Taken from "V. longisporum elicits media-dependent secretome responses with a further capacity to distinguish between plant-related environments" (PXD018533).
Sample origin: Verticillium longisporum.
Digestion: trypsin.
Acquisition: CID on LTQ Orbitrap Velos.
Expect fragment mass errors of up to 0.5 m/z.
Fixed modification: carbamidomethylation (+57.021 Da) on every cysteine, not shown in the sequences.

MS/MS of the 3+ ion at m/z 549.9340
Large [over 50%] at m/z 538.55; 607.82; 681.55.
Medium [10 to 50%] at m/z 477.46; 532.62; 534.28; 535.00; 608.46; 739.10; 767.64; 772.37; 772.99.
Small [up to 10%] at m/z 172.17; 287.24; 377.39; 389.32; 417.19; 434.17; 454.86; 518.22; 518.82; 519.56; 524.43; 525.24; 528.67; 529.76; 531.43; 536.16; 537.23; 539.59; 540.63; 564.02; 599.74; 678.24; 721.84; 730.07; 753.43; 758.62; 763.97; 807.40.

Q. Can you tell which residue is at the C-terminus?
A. R, that is, arginine.

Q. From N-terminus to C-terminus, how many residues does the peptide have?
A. 14 residues.

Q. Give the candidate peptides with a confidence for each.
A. NGDFFNSLNVDHIR
Confidence: 99%

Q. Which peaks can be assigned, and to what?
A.
- 172.17: b(2)
- 287.24: b(3)
- 377.39: y(6)(2+)
- 417.19: b(4)-NH3
- 434.17: b(4)
- 477.46: y(8)(2+)
- 534.28: y(9)(2+)
- 607.82: y(10)(2+)
- 681.55: y(11)(2+)
- 739.10: y(12)(2+)
- 753.43: y(6)
- 767.64: y(13)(2+)

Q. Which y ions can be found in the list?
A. y6, y8, y9, y10, y11, y12 and y13.